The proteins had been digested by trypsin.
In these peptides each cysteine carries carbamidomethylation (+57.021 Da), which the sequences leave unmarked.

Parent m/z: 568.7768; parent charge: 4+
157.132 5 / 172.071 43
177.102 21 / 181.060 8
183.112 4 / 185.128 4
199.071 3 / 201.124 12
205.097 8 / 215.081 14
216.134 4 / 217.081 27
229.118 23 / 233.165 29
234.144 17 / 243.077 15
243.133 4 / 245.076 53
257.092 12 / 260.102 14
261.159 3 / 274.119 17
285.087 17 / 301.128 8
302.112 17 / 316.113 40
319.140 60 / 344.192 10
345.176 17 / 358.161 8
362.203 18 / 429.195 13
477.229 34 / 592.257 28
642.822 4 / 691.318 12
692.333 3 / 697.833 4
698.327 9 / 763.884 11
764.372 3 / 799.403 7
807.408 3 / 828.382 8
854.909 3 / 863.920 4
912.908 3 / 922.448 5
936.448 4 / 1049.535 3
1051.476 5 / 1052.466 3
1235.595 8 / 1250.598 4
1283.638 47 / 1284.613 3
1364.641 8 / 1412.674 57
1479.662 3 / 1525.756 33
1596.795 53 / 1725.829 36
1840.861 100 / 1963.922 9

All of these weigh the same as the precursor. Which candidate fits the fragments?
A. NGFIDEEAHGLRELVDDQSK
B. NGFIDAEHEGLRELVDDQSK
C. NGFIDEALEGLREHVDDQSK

C, NGFIDEALEGLREHVDDQSK. Totals of matched b and y ions: 10 for A, 10 for B and 14 for C.

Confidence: high, 99%
Ions assigned:
  1840.861 y16
  319.140 b3
  1412.674 y12
  1596.795 y14
  245.076 int DE
  1283.638 y11
  172.071 b2
  316.113 int DEA
  1725.829 y15
  477.229 y4
  1525.756 y13
  233.165 int FI-CO
  592.257 y5
  217.081 int DE-CO
  229.118 int ID
  177.102 int GF-CO
  362.203 y3
  234.144 y2
  302.112 b3-NH3
  345.176 y3-NH3
  429.195 int IDEA
  201.124 int ID-CO
  691.318 y6
  344.192 y3-H2O
  698.327 y12-NH3^2+
  358.161 int IDE
  828.382 y7
  301.128 b3-H2O
  205.097 int GF
  157.132 int AL-CO
  216.134 y2-H2O
  697.833 y12-H2O^2+
  243.133 int LE
  185.128 int AL
  854.909 y15-NH3^2+
  261.159 int FI